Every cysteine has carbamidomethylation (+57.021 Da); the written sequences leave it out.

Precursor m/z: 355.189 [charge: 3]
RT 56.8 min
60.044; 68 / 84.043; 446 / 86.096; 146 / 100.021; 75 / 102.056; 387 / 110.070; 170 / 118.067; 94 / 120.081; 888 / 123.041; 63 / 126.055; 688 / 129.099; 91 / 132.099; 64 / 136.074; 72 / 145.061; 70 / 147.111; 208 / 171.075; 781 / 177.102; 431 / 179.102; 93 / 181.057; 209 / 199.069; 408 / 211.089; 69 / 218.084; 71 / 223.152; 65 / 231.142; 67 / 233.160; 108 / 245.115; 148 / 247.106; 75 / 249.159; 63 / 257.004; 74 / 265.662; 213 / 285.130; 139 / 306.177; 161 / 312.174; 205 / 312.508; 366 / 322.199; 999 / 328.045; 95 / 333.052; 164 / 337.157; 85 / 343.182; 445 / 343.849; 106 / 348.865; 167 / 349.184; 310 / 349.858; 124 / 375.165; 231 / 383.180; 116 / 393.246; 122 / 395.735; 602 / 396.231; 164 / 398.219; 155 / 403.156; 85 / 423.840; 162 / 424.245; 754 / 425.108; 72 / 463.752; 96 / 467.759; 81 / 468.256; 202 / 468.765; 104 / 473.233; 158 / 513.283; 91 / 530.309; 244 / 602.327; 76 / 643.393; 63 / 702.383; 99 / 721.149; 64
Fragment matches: 60.044 S immonium | 84.043 E-H2O immonium | 86.096 L/I immonium | 102.056 a1+ | 110.070 H immonium | 120.081 F immonium | 145.061 internal SG | 147.111 y1+ | 199.069 b2-H2O+ | 265.662 y4++ | 312.174 y8+++ | 322.199 y5++ | 349.184 parent-H2O+++ | 393.246 y3+ | 395.735 y6++ | 398.219 internal FLH | 403.156 b4-H2O+ | 424.245 y7++ | 467.759 y8++ | 513.283 y4-NH3+ | 530.309 y4+ | 643.393 y5+
Peptide: ESGFLHFVK, probability 99%
Modifications: none
Matched intensity: 50%
Source protein: diaminopimelate epimerase (L484_008907, W9REY5)
Observed mass: 1062.545 Da
Residues whose order the peaks leave open: F7-V8

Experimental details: Species sampled: Morus alba. Sample conditions: material: suspension culture cells; extract: total protein, phenol extraction, tryptic digest. Peptides were produced with trypsin as the protease. Acquired on 6550 iFunnel Q-TOF LC/MS with CID.